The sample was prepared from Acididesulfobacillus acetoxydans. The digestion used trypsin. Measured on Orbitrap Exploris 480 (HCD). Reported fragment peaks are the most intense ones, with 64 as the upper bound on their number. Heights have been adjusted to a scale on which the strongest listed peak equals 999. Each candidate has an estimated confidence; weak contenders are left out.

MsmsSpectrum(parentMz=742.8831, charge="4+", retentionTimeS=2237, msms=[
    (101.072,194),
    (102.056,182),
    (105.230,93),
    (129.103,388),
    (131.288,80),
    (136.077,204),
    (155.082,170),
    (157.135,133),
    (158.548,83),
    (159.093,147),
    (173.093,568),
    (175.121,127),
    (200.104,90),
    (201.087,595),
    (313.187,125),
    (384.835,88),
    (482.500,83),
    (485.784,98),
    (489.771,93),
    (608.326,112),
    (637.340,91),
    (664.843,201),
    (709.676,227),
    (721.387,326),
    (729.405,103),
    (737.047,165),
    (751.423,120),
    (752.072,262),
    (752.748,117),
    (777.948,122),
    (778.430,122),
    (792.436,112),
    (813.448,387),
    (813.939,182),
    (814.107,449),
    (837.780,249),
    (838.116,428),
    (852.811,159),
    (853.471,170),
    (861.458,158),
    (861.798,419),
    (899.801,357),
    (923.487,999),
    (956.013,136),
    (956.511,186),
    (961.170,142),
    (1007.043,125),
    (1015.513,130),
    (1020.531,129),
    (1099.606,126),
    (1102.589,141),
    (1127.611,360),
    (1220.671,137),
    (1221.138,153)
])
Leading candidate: AEADAAWGSAKDAVALLNPLREEQGVMR (0.90)
Calculated monoisotopic mass: 2967.4873 Da
Mass error: +5.4 ppm
Explained intensity: 59%
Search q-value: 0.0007
Measured neutral mass: 2967.503 Da
Stretches of unproven order: A1-E2, G8-K11, D12-V14, A15-L16, N18-M27
Annotation:
101.07: immonium Q
102.06: immonium E
159.09: immonium W
173.09: a2
175.12: y1
201.09: b2
664.84: y11++
721.39: y12++
752.07: y21+++
813.45: y14++
814.11: y22+++
837.78: y23+++
838.12: y23+++ M+1
861.46: y24+++
861.80: y24+++ M+1
899.80: y25+++
923.49: y26+++
956.01: y17++
956.51: y17++ M+1
1127.61: y21++